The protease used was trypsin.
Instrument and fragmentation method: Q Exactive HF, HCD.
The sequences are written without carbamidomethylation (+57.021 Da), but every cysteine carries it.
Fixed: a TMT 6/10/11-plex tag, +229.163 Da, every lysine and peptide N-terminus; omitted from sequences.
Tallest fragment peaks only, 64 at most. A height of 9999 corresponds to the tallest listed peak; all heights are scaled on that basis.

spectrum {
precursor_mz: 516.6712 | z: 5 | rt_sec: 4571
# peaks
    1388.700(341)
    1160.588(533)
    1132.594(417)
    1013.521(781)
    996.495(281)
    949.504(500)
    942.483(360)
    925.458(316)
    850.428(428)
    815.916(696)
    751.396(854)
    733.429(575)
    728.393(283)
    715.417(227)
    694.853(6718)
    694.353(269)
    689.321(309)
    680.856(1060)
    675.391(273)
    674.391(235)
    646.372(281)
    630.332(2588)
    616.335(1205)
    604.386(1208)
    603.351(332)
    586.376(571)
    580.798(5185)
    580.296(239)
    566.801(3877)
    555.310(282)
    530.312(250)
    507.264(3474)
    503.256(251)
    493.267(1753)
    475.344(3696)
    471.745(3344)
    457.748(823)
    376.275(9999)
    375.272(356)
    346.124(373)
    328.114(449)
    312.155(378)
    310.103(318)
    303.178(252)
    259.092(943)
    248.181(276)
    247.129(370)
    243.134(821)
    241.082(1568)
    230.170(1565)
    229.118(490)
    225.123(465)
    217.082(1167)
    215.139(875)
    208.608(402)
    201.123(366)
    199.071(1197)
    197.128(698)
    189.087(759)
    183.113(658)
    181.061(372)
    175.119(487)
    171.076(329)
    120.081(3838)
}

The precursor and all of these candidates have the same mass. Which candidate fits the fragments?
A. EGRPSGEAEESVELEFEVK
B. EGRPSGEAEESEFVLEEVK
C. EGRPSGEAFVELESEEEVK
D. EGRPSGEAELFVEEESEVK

EGRPSGEAFVELESEEEVK (C). The number of matched b and y ions is 8 for A, 8 for B, 16 for C and 10 for D.

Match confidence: 99%
Annotation: 376.275 -> y1, 694.853 -> b11++, 580.798 -> b9++, 120.081 -> imm. F, 475.344 -> y2, 507.264 -> b8++, 471.745 -> b7++, 630.332 -> b10++, 241.082 -> int(EE-H2O), 230.170 -> cleaved tag, 604.386 -> y3, 199.071 -> int(ES-H2O), 217.082 -> int(ES), 259.092 -> int(EE), 215.139 -> int(EL-CO), 751.396 -> b12++, 243.134 -> int(EL), 1013.521 -> b8, 189.087 -> int(ES-CO), 815.916 -> b13++, 733.429 -> y4, 586.376 -> y3-H2O, 1160.588 -> b9, 949.504 -> y6, 229.118 -> int(VE), 225.123 -> int(EL-H2O), 328.114 -> int(ESE-H2O), 850.428 -> b14-H2O++, 1132.594 -> a9, 346.124 -> int(ESE), 201.123 -> int(VE-CO), 942.483 -> b7, 1388.700 -> b11, 925.458 -> b7-NH3, 555.310 -> b3-NH3, 996.495 -> b8-NH3, 715.417 -> y4-H2O